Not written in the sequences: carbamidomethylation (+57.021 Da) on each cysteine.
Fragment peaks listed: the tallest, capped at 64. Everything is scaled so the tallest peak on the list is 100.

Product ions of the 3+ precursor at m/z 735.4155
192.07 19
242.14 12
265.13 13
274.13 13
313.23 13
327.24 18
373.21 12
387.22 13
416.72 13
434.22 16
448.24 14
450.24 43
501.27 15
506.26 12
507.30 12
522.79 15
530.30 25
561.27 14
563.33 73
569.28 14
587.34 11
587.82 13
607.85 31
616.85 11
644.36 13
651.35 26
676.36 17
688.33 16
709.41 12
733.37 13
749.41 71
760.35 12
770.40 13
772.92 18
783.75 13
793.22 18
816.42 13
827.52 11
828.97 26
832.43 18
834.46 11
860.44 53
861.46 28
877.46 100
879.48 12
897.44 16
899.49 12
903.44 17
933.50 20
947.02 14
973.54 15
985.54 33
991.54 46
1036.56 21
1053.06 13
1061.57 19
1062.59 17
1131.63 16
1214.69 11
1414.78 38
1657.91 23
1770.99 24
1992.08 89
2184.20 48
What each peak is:
y4 563.33
y5 +W 749.41
y6 +Q 877.46
y8 +AL 1061.57
y17++ 947.02
y18 +V 1992.08
b13 1214.69
b13++ 607.85
y6-NH3 860.44
y8-NH3++ 522.79
Top hit: VLVVGAHGPLEAALQWLFQR
Match confidence: very likely, 90%
PTMs: none | Formula: C104H162N28O25 | Theoretical neutral mass: 2203.2266 Da | Precursor error: -0.9 ppm | Share of listed intensity explained: 33% | Bonds covered: 7 of 19 | Protein match: Monofunctional C1-tetrahydrofolate synthase, mitochondrial (Mthfd1l, Q3V3R1) | Position in protein: 222-241 | Residues the ladder does not order: V1-L2, V4-A12, L17-R20

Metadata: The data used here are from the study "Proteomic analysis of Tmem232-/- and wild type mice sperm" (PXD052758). The sample originates from Mus musculus. Protein digestion was performed with trypsin. Spectra were acquired on timsTOF Pro. Note that fragments of known charge are reported as if singly charged.